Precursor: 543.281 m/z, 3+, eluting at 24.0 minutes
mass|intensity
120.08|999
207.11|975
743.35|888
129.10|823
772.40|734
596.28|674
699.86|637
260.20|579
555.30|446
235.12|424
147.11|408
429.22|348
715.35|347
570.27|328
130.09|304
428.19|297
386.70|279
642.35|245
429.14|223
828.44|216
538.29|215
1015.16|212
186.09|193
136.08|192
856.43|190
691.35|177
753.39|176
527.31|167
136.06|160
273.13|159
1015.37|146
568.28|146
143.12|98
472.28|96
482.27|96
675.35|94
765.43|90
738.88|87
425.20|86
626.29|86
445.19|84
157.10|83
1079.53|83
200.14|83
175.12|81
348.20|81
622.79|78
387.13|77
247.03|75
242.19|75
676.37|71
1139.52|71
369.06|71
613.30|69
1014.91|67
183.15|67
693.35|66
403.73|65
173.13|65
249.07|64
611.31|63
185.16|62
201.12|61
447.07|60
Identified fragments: 120.08 -> imm. F, 129.10 -> y1-H2O, 130.09 -> y1-NH3, 136.08 -> imm. Y, 147.11 -> y1, 348.20 -> internal LPH, 386.70 -> y6++, 425.20 -> y3, 428.19 -> b3, 538.29 -> y4, 568.28 -> a5, 596.28 -> b5, 626.29 -> internal PHIYD, 675.35 -> y5, 715.35 -> a6, 743.35 -> b6, 772.40 -> y6, 828.44 -> a7, 856.43 -> b7
Assignment: (+27.99)-RNEPAFLPHIYDK (80%)

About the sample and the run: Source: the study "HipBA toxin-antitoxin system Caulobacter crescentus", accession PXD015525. Species of origin: Caulobacter vibrioides NA1000. Conditions of this sample: strain: NA1000; material: cells; genotype: wild type; time: exponential phase; medium: PYE; extract: SCX fraction, IMAC phosphopeptide enrichment. Enzyme: trypsin. Peptides were fragmented with HCD and the spectra were recorded on Q Exactive.